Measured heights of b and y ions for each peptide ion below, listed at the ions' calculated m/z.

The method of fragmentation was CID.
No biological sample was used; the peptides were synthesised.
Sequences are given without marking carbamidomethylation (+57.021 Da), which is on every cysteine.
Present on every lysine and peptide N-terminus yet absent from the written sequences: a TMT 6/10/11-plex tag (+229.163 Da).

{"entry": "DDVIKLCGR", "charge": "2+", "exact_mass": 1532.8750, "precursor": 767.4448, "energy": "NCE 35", "mzs": [345.197, 392.171, 431.760, 460.224, 488.302, 505.255, 515.321, 537.836, 559.292, 571.863, 595.350, 672.377, 680.389, 862.513, 975.597, 1029.635, 1074.666, 1142.719, 1189.693, 1302.749, 1359.771], "intensities": [14, 5, 2, 38, 3, 8, 2, 57, 9, 3, 100, 8, 13, 7, 9, 7, 36, 4, 13, 1, 11], "ion": ["b1", "y3", "y5++", "b2", "y6++", "y4", "b5++", "y7++", "b3", "b6++", "y8++", "b4", "b8++", "y5", "y6", "b5", "y7", "b6", "y8", "b7", "b8"]}

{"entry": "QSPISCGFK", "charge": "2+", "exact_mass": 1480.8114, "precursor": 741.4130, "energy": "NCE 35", "mzs": [358.229, 376.276, 445.261, 519.286, 523.344, 542.314, 562.802, 580.366, 655.398, 827.428, 902.460, 940.512, 959.482, 1037.565, 1106.550, 1124.597], "intensities": [56, 23, 51, 1, 9, 3, 3, 29, 27, 56, 8, 6, 8, 100, 22, 78], "ion": ["b1", "y1", "b2", "y7++", "y2", "b3", "y8++", "y3", "b4", "y5", "b6", "y6", "b7", "y7", "b8", "y8"]}

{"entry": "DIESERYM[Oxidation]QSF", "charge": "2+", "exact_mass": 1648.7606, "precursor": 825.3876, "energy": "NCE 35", "mzs": [345.197, 381.177, 458.281, 480.253, 488.713, 528.212, 561.785, 587.324, 635.303, 653.293, 674.356, 691.276, 699.332, 742.848, 803.398, 847.377, 959.500, 976.419, 1063.451, 1122.563, 1192.494, 1269.598, 1305.578], "intensities": [90, 3, 27, 22, 1, 3, 7, 100, 19, 12, 18, 16, 36, 73, 78, 39, 24, 4, 58, 12, 25, 6, 54], "ion": ["b1", "y3", "b2", "b6++", "y7++", "y4", "b7++", "b3", "b8++", "y10++", "b4", "y5", "b9++", "b10++", "b5", "y6", "b6", "y7", "y8", "b7", "y9", "b8", "y10"]}

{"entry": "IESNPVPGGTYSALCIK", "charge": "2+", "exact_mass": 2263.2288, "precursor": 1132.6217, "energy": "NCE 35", "mzs": [343.254, 376.276, 472.297, 489.360, 559.329, 649.390, 649.852, 673.372, 698.379, 762.474, 770.425, 833.512, 853.461, 869.493, 920.544, 966.546, 1023.567, 1080.589, 1083.607, 1181.636, 1184.655, 1241.676, 1298.698, 1344.700, 1395.750, 1431.732, 1494.819, 1502.769, 1591.872, 1615.853, 1705.914, 1775.884, 1792.947, 1888.968, 1921.989], "intensities": [3, 6, 11, 3, 8, 11, 2, 32, 1, 6, 26, 5, 2, 61, 8, 1, 2, 2, 5, 2, 2, 6, 5, 3, 100, 1, 3, 2, 26, 4, 3, 2, 6, 3, 2], "ion": ["b1", "y1", "b2", "y2", "b3", "y3", "y10++", "b4", "y11++", "y4", "b5", "y5", "y14++", "b6", "y6", "b7", "b8", "b9", "y7", "b10", "y8", "y9", "y10", "b11", "y11", "b12", "y12", "b13", "y13", "b14", "y14", "b15", "y15", "b16", "y16"]}

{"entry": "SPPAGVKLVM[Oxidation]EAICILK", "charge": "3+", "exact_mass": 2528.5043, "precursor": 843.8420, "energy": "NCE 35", "mzs": [317.202, 376.276, 489.360, 548.350, 602.444, 604.892, 654.426, 717.917, 727.944, 738.435, 762.474, 792.465, 827.984, 875.559, 884.526, 946.596, 964.541, 1021.083, 1058.635, 1075.638, 1077.625, 1107.162], "intensities": [22, 56, 44, 22, 22, 22, 67, 56, 11, 67, 56, 44, 33, 22, 33, 22, 22, 22, 11, 89, 33, 100], "ion": ["b1", "y1", "y2", "b7++", "y3", "b8++", "b9++", "y10++", "b10++", "b6", "y4", "b11++", "b12++", "y5", "b13++", "y6", "b14++", "b15++", "y15++", "y7", "b16++", "y16++"]}

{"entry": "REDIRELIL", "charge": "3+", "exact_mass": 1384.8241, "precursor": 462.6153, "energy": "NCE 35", "mzs": [193.639, 245.186, 258.161, 315.674, 372.216, 450.267, 515.314, 571.330, 627.872, 630.341, 643.414, 756.498, 871.525], "intensities": [4, 2, 7, 100, 19, 3, 17, 31, 27, 10, 6, 31, 2], "ion": ["b1++", "y2", "b2++", "b3++", "b4++", "b5++", "b2", "b7++", "b8++", "b3", "y5", "y6", "y7"]}

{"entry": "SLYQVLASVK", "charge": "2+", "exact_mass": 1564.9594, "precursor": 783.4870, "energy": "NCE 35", "mzs": [317.202, 376.276, 430.286, 475.344, 562.376, 593.350, 633.413, 721.408, 746.497, 820.477, 845.566, 933.561, 973.624, 1004.598, 1091.630, 1136.688, 1190.698, 1249.772], "intensities": [19, 63, 34, 30, 79, 46, 87, 83, 100, 88, 47, 77, 37, 61, 26, 40, 4, 16], "ion": ["b1", "y1", "b2", "y2", "y3", "b3", "y4", "b4", "y5", "b5", "y6", "b6", "y7", "b7", "b8", "y8", "b9", "y9"]}

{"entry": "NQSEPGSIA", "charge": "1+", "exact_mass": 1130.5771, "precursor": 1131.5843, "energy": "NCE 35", "mzs": [344.213, 444.245, 472.272, 559.304, 660.320, 688.346, 785.399, 788.378, 842.421, 929.453, 1042.537], "intensities": [4, 6, 12, 14, 23, 100, 5, 1, 8, 30, 41], "ion": ["b1", "y5", "b2", "b3", "y7", "b4", "b5", "y8", "b6", "b7", "b8"]}

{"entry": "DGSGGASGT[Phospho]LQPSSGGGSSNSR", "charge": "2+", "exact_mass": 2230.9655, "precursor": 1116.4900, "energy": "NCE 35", "mzs": [345.197, 376.194, 402.219, 489.251, 546.272, 603.294, 607.279, 617.295, 664.301, 674.331, 721.322, 761.363, 779.828, 808.354, 815.347, 818.384, 895.386, 944.395, 992.439, 999.398, 1120.498, 1233.582, 1240.541, 1414.596, 1558.649, 1743.729, 1887.783], "intensities": [13, 4, 2, 3, 6, 4, 2, 2, 2, 10, 9, 4, 1, 2, 7, 2, 3, 3, 100, 3, 2, 29, 41, 2, 3, 2, 10], "ion": ["b1", "y3", "b2", "b3", "b4", "b5", "y6", "y13++", "y7", "b6", "y8", "b7", "y16++", "y9", "y17++", "b8", "y10", "y21++", "y11", "b9", "y12", "y13", "b11", "y14", "y16", "y19", "y21"]}

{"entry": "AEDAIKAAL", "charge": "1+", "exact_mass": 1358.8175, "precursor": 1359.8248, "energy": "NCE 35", "mzs": [430.250, 545.277, 616.314, 631.434, 729.398, 744.518, 815.555, 930.582, 1059.625, 1086.656, 1157.693, 1228.730], "intensities": [9, 65, 37, 40, 42, 10, 62, 19, 57, 100, 73, 44], "ion": ["b2", "b3", "b4", "y4", "b5", "y5", "y6", "y7", "y8", "b6", "b7", "b8"]}

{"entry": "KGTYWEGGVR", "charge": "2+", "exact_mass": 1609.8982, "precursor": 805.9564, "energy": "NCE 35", "mzs": [331.209, 352.180, 388.230, 433.711, 484.235, 512.746, 517.273, 547.824, 587.428, 612.345, 640.856, 644.450, 669.366, 703.352, 718.901, 745.497, 866.416, 908.561, 967.463, 1024.485, 1094.640, 1223.682, 1280.704, 1337.725, 1436.794], "intensities": [5, 1, 73, 1, 2, 3, 10, 12, 35, 38, 16, 14, 61, 18, 64, 35, 9, 11, 10, 45, 17, 100, 5, 8, 50], "ion": ["y3", "y6++", "y4", "y7++", "y8++", "y9++", "y5", "b5++", "b1", "b6++", "b7++", "b2", "b8++", "y6", "b9++", "b3", "y7", "b4", "y8", "y9", "b5", "b6", "b7", "b8", "b9"]}

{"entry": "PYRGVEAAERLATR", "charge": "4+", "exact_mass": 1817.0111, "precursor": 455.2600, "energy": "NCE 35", "mzs": [175.119, 230.648, 249.149, 272.828, 276.167, 308.698, 323.697, 327.223, 339.521, 347.204, 352.208, 372.544, 373.219, 391.551, 401.742, 408.738, 443.585, 444.257, 460.288, 466.264, 490.286, 491.279, 497.939, 501.782, 508.778, 514.958, 537.301, 548.640, 558.312, 586.823, 601.822, 616.389, 646.387, 664.873, 679.873, 736.415, 745.432, 746.405], "intensities": [20, 13, 2, 1, 6, 43, 20, 2, 2, 22, 4, 2, 5, 5, 9, 12, 9, 100, 15, 20, 15, 14, 8, 30, 58, 16, 49, 63, 17, 73, 58, 3, 1, 1, 1, 2, 2, 2], "ion": ["y1", "y4++", "y6+++", "y7+++", "y2", "y5++", "b3++", "b1", "y9+++", "y3", "b4++", "y10+++", "y6++", "y11+++", "b5++", "y7++", "y12+++", "y8++", "y4", "b6++", "b2", "b11+++", "y13+++", "b7++", "y9++", "b12+++", "b8++", "b13+++", "y10++", "y11++", "b9++", "y5", "b3", "y12++", "b10++", "b11++", "y6", "y13++"]}